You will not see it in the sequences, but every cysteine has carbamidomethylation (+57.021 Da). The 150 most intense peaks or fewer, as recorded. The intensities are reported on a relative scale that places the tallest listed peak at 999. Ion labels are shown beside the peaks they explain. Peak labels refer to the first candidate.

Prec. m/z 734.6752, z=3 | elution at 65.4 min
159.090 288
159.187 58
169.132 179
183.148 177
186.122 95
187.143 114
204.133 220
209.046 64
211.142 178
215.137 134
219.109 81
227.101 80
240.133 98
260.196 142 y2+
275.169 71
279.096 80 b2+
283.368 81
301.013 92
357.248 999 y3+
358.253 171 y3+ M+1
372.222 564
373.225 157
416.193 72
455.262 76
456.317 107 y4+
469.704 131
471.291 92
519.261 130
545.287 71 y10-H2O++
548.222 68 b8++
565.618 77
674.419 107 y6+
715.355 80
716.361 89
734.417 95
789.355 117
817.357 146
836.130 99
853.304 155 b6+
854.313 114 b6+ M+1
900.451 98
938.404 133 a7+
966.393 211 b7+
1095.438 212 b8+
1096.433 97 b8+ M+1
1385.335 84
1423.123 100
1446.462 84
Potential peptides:
* YDERECLEQGM[Oxidation]TFAVPLK (probable, 90%)
Modified residues: oxidation on M11; Formula: C95H148N24O32S2; Explained intensity: 38%; Bond coverage: 8 of 17; Taxon: Nitrospira moscoviensis; Residues whose order the peaks leave open: Y1-D2, E3-C6, Q9-T12, F13-A14, L17-K18
Probably mixed in: WEDIKQEHAIQKPVTLSVIEDVPAGK (4+), giving y2+ 204.133, y3+ 275.169, y4+ 372.222, y5+ 471.291, y7+ 715.355

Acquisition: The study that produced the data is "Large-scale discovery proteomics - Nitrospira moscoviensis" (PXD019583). Organism(s): Nitrospira moscoviensis. Experimental condition: run type: fraction series; strain: M-1; genome: NZ_CP011801.1; material: cells; medium: NOB mineral salts medium with nitrite; setting: membrane bioreactor, steady state; extract: soluble protein fraction, high pH reversed-phase fractionated; fraction: high pH fraction 5. Digest: trypsin. Source instrument: Q Exactive.